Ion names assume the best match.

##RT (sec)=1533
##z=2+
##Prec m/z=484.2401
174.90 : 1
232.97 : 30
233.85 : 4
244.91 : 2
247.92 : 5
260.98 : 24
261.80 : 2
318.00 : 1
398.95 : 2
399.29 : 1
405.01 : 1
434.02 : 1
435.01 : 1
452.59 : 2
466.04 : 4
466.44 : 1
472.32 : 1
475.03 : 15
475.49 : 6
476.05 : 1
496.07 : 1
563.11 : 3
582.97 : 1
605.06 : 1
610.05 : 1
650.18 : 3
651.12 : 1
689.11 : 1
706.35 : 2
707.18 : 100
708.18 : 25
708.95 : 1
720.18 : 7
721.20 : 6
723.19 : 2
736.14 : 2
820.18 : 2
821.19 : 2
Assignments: y2 +TK = 247.92, y5 +EAD = 563.11, y6 +S = 650.18, y7 +G = 707.18, b2 +FL = 260.98, b7 = 720.18, b8 +T = 821.19, a2 = 232.97, precursor-H2O++ = 475.03, y6 isotope = 651.12, y7 isotope = 708.18
Best hit: FLGSEADTK (99%)
Modified residues: none
Calculated mass: 966.4658 Da
Cleavages seen: 5 of 8
Order taken from the database: F1-L2, E5-D7

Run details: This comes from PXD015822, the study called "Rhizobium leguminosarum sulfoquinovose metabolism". The sample derives from Rhizobium cf. leguminosarum. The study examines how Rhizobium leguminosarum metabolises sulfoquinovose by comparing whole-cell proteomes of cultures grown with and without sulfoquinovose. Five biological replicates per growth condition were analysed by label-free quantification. The sample: material: whole cell lysate; treatment: sulfoquinovose. Cleaved with trypsin. MS2 spectra: CID, acquired on LTQ Orbitrap Elite. Expect fragment mass errors of up to 0.5 m/z.